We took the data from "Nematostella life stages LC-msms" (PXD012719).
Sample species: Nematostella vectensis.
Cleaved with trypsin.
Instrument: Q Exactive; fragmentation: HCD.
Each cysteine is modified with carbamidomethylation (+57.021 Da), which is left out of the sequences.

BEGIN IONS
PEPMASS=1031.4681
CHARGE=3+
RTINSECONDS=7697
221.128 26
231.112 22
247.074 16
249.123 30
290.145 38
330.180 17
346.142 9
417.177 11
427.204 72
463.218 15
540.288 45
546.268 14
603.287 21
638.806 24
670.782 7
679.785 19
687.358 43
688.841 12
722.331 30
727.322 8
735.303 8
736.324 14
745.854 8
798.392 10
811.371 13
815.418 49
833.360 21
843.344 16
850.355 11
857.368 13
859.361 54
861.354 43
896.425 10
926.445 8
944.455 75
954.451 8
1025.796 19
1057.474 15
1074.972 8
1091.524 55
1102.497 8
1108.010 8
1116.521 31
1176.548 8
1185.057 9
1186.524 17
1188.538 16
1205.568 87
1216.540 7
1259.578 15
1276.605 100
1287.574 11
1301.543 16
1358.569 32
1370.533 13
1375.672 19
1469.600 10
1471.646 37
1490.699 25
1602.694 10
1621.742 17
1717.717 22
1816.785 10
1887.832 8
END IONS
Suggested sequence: FTVDCTHPVEDGIMDVANFEQFLHDR
Confidence: confident
PTMs: only the fixed ones; Chemical formula: C135H198N36O44S2; Bonds covered: 20 of 25; Measured neutral mass: 3091.382 Da; Residues whose order the peaks leave open: F1-T2, V3-D4, C5-T6, P8-V9, D25-R26
Peak labels:
- 221.128: a2
- 231.112: b2-H2O
- 247.074: internal MD
- 249.123: b2
- 290.145: y2
- 330.180: b3-H2O
- 346.142: internal MDV
- 417.177: internal DGIM
- 427.204: y3
- 463.218: b4
- 540.288: y4
- 546.268: y8++
- 603.287: y9++
- 638.806: y10++
- 670.782: b12-H2O++
- 679.785: b12++
- 687.358: y5
- 727.322: b13-H2O++
- 736.324: b13++
- 745.854: y12++
- 798.392: y6-NH3
- 811.371: y13++
- 815.418: y6
- 833.360: a7
- 843.344: b7-H2O
- 850.355: b15-H2O++
- 859.361: b15++
- 861.354: b7
- 896.425: y15++
- 926.445: y7-H2O
- 944.455: y7
- 1025.796: precursor-NH3+++
- 1057.474: b9
- 1074.972: b19++
- 1091.524: y8
- 1108.010: y19-NH3++
- 1116.521: y19++
- 1176.548: y20-NH3++
- 1185.057: y20++
- 1186.524: b10
- 1188.538: y9-NH3
- 1205.568: y9
- 1259.578: y10-NH3
- 1276.605: y10
- 1301.543: b11
- 1358.569: b12
- 1375.672: y11
- 1471.646: b13
- 1490.699: y12
- 1602.694: b14
- 1621.742: y13
- 1717.717: b15
- 1816.785: b16
- 1887.832: b17